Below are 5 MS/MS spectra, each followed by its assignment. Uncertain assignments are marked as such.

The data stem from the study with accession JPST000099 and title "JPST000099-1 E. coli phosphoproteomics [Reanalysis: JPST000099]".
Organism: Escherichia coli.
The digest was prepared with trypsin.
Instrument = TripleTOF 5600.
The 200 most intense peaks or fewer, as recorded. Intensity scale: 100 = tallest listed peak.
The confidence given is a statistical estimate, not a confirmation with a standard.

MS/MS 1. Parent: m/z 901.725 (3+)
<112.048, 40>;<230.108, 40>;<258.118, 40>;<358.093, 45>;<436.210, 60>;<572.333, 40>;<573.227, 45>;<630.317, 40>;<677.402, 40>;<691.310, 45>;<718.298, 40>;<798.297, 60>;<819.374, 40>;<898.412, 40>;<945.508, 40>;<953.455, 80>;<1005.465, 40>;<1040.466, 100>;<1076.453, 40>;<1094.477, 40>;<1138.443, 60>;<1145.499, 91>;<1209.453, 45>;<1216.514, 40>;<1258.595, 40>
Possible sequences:
  ASTQELEDMASALFASDFS[+79.9663]SVSSDK, probability 35%
  ASTQELEDMASALFASDFSS[+79.9663]VSSDK, probability 20%
  other, probability 45%
The fragments leave the site open.
Assigned peaks for the first candidate: y4 at 436.210 | b6 at 630.317 | y10-98 at 1040.466 | b10 at 1076.453 | y10 at 1138.443 | b11-18 at 1145.499 | y11 at 1209.453 | b12-18 at 1216.514 | y12-98 at 1258.595

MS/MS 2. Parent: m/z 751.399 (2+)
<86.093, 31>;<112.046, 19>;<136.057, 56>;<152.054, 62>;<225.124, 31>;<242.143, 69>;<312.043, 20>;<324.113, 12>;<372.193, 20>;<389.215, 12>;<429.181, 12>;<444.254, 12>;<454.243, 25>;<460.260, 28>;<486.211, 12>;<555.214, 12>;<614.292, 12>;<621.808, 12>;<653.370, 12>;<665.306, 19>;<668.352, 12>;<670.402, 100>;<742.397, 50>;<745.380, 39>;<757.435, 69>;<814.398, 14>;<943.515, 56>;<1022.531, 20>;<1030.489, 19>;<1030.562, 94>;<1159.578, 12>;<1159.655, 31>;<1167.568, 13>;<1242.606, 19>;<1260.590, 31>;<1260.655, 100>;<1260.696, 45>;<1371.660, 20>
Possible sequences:
  IQTESWSPLAQGGK, probability 90%
Calculated monoisotopic mass: 1500.7573 Da
Matched intensity: 55%
Cleavages seen: 8 of 13
Residues whose order the peaks leave open: I1-Q2, P8-L9, Q11-K14
Assigned peaks: b2-17 at 225.124 | y4-17 at 372.193 | y4 at 389.215 | b4-18 at 454.243 | y5 at 460.260 | y12-18^2 at 621.808 | y7-17 at 653.370 | y7 at 670.402 | prec-18^2 at 742.397 | y8 at 757.435 | b7-18 at 814.398 | y9 at 943.515 | y10 at 1030.562 | y11 at 1159.578 | y12-18 at 1242.606 | y12 at 1260.655 | y13-17 at 1371.660

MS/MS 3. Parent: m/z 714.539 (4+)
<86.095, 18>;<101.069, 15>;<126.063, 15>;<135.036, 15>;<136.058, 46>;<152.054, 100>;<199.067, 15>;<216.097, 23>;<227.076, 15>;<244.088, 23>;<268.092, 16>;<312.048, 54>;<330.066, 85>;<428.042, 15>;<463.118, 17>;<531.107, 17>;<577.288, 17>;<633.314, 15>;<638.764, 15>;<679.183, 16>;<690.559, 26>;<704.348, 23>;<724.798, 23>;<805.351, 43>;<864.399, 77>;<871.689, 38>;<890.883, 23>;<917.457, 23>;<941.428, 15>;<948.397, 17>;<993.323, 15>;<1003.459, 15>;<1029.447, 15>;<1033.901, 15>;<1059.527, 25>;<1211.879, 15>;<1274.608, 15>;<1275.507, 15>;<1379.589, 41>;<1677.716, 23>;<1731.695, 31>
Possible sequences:
  NETLTC[+57.0215]Y[+79.9663]NGFKGDGC[+57.0215]GHC[+57.0215]AAC[+57.0215]NLR, probability 40%
  NETLT[+79.9663]C[+57.0215]YNGFKGDGC[+57.0215]GHC[+57.0215]AAC[+57.0215]NLR, probability 10%
  NET[+79.9663]LTC[+57.0215]YNGFKGDGC[+57.0215]GHC[+57.0215]AAC[+57.0215]NLR, probability 5%
  other, probability 45%
The fragments leave the site open.
Assigned peaks for the first candidate: L/I immonium at 86.095 | a2 at 216.097 | b2 at 244.088 | y5 at 633.314 | y6 at 704.348 | y11 at 1275.507

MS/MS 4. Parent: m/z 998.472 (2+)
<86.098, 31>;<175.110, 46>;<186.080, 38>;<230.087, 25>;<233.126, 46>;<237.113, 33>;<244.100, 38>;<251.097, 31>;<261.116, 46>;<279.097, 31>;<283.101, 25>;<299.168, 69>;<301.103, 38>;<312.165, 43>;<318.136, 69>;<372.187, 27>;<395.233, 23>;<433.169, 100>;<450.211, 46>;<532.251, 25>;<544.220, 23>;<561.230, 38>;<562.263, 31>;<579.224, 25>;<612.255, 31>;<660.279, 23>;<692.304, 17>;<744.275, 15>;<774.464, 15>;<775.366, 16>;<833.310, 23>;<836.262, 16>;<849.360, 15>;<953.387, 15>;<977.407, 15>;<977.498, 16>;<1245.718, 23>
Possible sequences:
  NALIDYDTLPYGDQVGNQ, probability 60%
  other, probability 40%
Assigned peaks: L/I immonium at 86.098 | y2 at 261.116 | b3 at 299.168 | y3 at 318.136 | b4-17 at 395.233 | int PYGD at 433.169 | int PYGDQ at 561.230

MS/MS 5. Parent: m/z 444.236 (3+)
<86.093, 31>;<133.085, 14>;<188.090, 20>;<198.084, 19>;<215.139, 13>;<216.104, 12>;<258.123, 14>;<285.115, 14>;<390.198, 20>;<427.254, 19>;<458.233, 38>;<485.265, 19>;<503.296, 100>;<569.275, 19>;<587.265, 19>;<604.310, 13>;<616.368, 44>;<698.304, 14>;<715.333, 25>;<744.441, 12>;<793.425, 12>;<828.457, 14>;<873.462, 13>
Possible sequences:
  NTELEQLINEK, probability 90%
Calculated monoisotopic mass: 1329.6776 Da
Matched intensity: 40%
Cleavages seen: 4 of 10
Residues whose order the peaks leave open: N1-L4, N9-K11
Assigned peaks: b2-18 at 198.084 | y3 at 390.198 | b4 at 458.233 | y4-18 at 485.265 | b5 at 587.265 | y5 at 616.368 | b6-17 at 698.304 | b6 at 715.333 | y7 at 873.462